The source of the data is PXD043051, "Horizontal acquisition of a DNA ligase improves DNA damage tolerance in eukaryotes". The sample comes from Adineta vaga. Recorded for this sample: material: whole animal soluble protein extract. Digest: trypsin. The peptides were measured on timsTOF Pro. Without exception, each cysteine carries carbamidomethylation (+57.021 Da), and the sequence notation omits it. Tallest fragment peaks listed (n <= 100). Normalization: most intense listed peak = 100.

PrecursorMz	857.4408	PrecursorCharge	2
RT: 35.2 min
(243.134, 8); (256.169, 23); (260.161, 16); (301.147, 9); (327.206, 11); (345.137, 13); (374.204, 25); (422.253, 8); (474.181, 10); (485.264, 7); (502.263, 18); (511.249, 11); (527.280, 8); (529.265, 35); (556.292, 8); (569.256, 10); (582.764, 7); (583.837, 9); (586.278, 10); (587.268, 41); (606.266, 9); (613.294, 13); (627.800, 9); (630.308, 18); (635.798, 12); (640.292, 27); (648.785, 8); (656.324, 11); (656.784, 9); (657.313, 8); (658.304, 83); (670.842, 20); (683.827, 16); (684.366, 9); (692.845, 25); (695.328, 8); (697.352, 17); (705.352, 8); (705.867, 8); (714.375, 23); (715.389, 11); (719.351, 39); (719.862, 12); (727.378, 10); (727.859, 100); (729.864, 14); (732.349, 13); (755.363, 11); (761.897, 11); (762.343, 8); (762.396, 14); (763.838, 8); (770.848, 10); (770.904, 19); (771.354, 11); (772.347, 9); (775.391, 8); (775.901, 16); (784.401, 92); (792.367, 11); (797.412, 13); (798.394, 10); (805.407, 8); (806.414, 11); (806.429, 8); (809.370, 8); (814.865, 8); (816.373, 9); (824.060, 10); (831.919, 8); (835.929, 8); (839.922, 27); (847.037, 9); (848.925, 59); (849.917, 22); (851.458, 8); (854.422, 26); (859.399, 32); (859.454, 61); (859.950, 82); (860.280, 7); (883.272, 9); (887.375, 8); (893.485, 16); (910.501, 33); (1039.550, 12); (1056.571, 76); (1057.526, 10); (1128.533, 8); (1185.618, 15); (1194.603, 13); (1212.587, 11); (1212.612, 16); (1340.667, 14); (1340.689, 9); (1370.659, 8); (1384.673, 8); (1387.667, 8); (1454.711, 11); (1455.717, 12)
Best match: LAAASDEPVKETQNLQ (0.99)
Modified residues: none | Theoretical neutral mass: 1712.8581 Da | Precursor mass error: +5.2 ppm | Share of listed intensity explained: 50% | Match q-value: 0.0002
What each peak is:
* 727.859 = b14^2
* 784.401 = b15^2
* 658.304 = b7
* 1056.571 = y9
* 848.925 = prec-17^2
* 719.351 = b14-17^2
* 529.265 = b6
* 640.292 = b7-18
* 854.422 = b9
* 374.204 = y3
* 256.169 = b3
* 670.842 = b13^2
* 502.263 = y4
* 630.308 = a7
* 775.901 = b15-17^2
* 1212.612 = b12
* 260.161 = y2
* 1185.618 = y10
* 1340.667 = b13
* 729.864 = y13^2
* 732.349 = y6
* 1194.603 = b12-18
* 1039.550 = y9-17
* 1455.717 = b14 13C
* 1454.711 = b14
* 755.363 = b8
* 792.367 = y15-17^2
* 327.206 = b4
* 511.249 = b6-18
* 586.278 = y5-17
* 775.391 = b15-18^2
* 556.292 = b11^2
* 243.134 = y2-17
* 1370.659 = y12-17
* 1387.667 = y12